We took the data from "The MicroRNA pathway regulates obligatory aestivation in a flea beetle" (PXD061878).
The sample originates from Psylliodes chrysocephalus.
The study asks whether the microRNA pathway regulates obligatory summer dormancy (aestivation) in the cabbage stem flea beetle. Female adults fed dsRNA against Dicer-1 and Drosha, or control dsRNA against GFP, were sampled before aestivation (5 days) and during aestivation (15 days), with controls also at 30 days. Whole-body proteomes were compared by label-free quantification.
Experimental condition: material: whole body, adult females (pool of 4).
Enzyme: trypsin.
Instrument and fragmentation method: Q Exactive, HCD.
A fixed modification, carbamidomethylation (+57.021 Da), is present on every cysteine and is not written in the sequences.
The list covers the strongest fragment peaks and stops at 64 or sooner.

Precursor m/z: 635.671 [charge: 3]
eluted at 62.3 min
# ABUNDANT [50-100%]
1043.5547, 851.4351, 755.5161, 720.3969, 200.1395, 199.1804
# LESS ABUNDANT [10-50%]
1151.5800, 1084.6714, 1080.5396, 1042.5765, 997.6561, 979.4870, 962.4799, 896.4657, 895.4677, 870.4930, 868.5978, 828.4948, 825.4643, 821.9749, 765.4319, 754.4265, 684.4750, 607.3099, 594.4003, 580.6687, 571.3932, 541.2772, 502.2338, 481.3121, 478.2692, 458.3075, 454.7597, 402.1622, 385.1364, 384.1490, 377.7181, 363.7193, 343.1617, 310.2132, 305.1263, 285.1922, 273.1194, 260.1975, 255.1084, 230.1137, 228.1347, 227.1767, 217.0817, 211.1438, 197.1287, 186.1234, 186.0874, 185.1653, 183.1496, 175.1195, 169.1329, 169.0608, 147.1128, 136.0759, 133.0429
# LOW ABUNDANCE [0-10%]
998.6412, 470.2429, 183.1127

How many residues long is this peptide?
It contains 17 residues.

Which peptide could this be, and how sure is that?
VGKPVICATQMLESMIK 99%

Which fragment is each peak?
147.1128 [y1], 260.1975 [y2], 478.2692 [y4], 607.3099 [y5], 720.3969 [y6], 851.4351 [y7], 979.4870 [y8], 1080.5396 [y9], 1151.5800 [y10], 285.1922 [b3], 481.3121 [b5], 594.4003 [b6], 754.4265 [b7], 377.7181 [b7++], 825.4643 [b8], 183.1127 [b4-NH3++], 454.7597 [b9-H2O++], 310.2132 [internal-PVI], 470.2429 [internal-PVIC], 502.2338 [internal-QMLE], 541.2772 [internal-PVICA], 133.0429 [immonium C(cam)]

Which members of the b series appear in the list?
b3, b5, b6, b7 and b8.

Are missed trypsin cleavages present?
None were missed.

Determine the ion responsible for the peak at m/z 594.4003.
Peak m/z 594.4003 -> b6: the first 6 residues (VGKPVI), charge 1+.

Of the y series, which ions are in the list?
y1, y2, y4, y5, y6, y7, y8, y9 and y10.